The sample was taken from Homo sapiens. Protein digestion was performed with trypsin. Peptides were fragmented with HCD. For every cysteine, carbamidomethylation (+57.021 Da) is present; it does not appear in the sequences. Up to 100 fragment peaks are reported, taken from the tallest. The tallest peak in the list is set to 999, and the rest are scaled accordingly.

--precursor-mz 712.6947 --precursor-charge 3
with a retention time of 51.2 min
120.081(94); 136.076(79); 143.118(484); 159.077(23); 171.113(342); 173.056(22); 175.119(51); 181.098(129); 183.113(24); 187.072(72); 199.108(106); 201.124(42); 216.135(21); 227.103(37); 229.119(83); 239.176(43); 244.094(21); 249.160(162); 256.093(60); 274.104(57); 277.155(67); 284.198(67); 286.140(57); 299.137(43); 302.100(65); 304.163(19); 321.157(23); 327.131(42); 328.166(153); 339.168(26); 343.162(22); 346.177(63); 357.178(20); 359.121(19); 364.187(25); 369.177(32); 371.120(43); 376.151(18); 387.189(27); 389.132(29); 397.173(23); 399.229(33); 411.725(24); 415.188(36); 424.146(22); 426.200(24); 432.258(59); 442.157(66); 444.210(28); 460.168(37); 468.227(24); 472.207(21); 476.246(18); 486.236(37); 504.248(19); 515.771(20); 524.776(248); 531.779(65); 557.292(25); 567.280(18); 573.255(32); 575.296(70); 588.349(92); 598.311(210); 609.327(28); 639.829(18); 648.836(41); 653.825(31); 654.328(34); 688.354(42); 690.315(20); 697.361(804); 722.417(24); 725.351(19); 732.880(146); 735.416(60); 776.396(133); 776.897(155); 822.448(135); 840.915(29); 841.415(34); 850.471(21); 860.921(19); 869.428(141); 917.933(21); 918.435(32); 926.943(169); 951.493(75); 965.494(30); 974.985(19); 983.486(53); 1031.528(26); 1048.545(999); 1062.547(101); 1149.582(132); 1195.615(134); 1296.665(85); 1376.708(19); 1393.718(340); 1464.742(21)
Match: GILDGESAPTFPESFGVKER, 0.99
Monoisotopic mass: 2135.0535 Da | Matched intensity: 79% | From protein: ADP-ribosylhydrolase ARH1 (ADPRH, P54922) | Location: 235-254 | Observed mass: 2135.062 Da
Annotated peaks: y1 = 175.12; y2 = 304.16; y3 = 432.26; y5 = 588.35; y6 = 735.42; y7 = 822.45; y7²⁺ = 411.73; y8 = 951.49; y8²⁺ = 476.25; y9 = 1048.55; y9²⁺ = 524.78; y10 = 1195.62; y10²⁺ = 598.31; y11 = 1296.67; y11²⁺ = 648.84; y12 = 1393.72; y12²⁺ = 697.36; y13 = 1464.74; y13²⁺ = 732.88; y14²⁺ = 776.40; y15²⁺ = 840.92; y16²⁺ = 869.43; y17²⁺ = 926.94; y18²⁺ = 983.49; b2 = 171.11; b3 = 284.20; b4 = 399.23; y9-NH3 = 1031.53; y9-H2O²⁺ = 515.77; y11-H2O²⁺ = 639.83; y12-H2O²⁺ = 688.35; y16-NH3²⁺ = 860.92; y17-H2O²⁺ = 917.93; y17-NH3²⁺ = 918.44; b6-H2O = 567.28; b8-H2O = 725.35; a2 = 143.12; internal SA = 159.08; internal DG = 173.06; internal PT-H2O = 181.10; internal GE = 187.07; internal PT = 199.11; internal LD-CO = 201.12; internal PE = 227.10; internal LD = 229.12; internal GES-H2O = 256.09; internal GES = 274.10; internal LDG = 286.14; internal DGE = 302.10; internal PTF-H2O = 328.17; internal PTF = 346.18; internal SAPT = 357.18; internal DGES = 389.13; F immonium = 120.08; y14²⁺+i = 776.90; y15²⁺+i = 841.42